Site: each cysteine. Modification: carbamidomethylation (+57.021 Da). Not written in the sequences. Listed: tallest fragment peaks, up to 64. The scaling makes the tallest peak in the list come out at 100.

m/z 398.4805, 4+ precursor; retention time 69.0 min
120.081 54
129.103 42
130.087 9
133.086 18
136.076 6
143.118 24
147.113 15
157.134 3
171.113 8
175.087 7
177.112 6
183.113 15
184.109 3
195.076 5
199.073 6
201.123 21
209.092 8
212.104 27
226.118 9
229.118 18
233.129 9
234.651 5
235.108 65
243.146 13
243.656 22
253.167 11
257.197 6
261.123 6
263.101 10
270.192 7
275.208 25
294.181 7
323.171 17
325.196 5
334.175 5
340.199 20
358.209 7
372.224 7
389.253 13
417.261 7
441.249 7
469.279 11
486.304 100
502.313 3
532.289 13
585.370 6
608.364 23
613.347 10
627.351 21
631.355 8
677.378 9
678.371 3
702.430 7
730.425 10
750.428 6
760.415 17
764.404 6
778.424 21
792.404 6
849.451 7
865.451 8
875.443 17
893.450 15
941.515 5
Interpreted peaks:
147.11: y1
275.21: y2
389.25: y3
486.30: y4
243.66: y4^2
585.37: y5
608.36: y10^2
229.12: b2
129.10: y1-H2O
130.09: y1-NH3
257.20: y2-H2O
372.22: y3-NH3
469.28: y4-NH3
201.12: a2
340.20: internal-PNK
417.26: internal-FLR
532.29: internal-DFLR
120.08: imm F
136.08: imm Y
Proposed sequence: LDFLRPYTVPNKK, very strong
Chemical formula: C75H119N19O19
Precursor error: -0.0 ppm
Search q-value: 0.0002
Organism: Homo sapiens
Order not fixed by the main ion series: L1-D2, L4-T8

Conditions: The material is from Homo sapiens. Conditions of this sample: strain: HCT116; material: cells; genotype: PSMD6-EGFP-3xFLAG knock-in (homozygous); treatment: formaldehyde cross-linking 0.2%; extract: anti-FLAG pull-down, FLAG peptide elution. Cleaved with trypsin. Instrument and fragmentation method: Q Exactive, HCD.